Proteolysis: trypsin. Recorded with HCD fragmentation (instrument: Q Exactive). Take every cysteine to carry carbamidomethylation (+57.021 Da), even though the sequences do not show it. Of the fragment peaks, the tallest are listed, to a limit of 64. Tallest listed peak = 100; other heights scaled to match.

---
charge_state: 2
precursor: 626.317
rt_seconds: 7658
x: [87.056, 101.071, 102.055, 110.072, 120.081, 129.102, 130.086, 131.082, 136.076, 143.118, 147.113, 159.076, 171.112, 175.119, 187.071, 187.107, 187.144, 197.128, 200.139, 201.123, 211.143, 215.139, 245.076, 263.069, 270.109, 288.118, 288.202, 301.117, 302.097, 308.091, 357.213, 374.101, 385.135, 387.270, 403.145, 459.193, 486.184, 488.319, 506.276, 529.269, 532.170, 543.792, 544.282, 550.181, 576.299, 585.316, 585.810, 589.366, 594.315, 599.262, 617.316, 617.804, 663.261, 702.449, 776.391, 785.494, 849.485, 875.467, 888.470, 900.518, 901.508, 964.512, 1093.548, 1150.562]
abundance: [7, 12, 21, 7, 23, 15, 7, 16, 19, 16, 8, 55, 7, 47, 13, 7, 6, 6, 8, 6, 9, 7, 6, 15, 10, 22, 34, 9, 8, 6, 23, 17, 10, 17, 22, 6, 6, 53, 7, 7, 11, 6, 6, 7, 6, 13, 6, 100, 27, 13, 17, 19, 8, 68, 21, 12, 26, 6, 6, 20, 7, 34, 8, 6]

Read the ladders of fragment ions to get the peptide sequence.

For the precursor at m/z 626.317 in charge state 2+, the neutral mass is 1250.619 Da.

The y series goes from the C-terminus, and its starting value is water plus a proton (19.018):
y1 175.119: +156.101 = R
y2 288.202: +113.083 = L/I
y3 387.270: +99.068 = V
y4 488.319: +101.049 = T
y5 589.366: +101.047 = T
y6 702.449: +113.083 = L/I
y7 849.485: +147.036 = M(+15.99)
y8 964.512: +115.027 = D
y9 1093.548: +129.036 = E
Remainder from the last y ion to MH+: 158.08 = possibly A + S, or G + T (order not shown)

Start at 1.007 (a proton) and follow the b series from the N-terminus:
b2 159.076: +158.069 = possibly A + S, or G + T (order not shown)
b3 288.118: +129.042 = E
b4 403.145: +115.027 = D
b5 550.181: +147.036 = M(+15.99)
b6 663.261: +113.080 = L/I

So far the sequence reads [158.069]EDM[+15.9949]LTTVLR, with masses in place of the unread parts. Any L could be I.

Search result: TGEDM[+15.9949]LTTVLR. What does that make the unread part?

The gap of 158.069 is TG, calculated 158.069.
Peptide mass: 1250.618 Da (calculated).

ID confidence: 99%
Ion assignments: 175.119 (y1) | 288.202 (y2) | 387.270 (y3) | 488.319 (y4) | 589.366 (y5) | 702.449 (y6) | 849.485 (y7) | 964.512 (y8) | 1093.548 (y9) | 159.076 (b2) | 288.118 (b3) | 403.145 (b4) | 550.181 (b5) | 663.261 (b6) | 900.518 (y8-CH4SO) | 270.109 (b3-H2O) | 385.135 (b4-H2O) | 486.184 (b5-CH4SO) | 532.170 (b5-H2O) | 599.262 (b6-CH4SO) | 131.082 (a2) | 594.315 (precursor-CH4SO++) | 617.316 (precursor-H2O++) | 617.804 (precursor-NH3++) | 187.071 (int(GE)) | 187.144 (int(LT-CO)) | 197.128 (int(LT-H2O)) | 201.123 (int(TV)) | 215.139 (int(LT)) | 245.076 (int(ED)) | 263.069 (int(DM[+15.9949])) | 302.097 (int(GED)) | 102.055 (immonium E)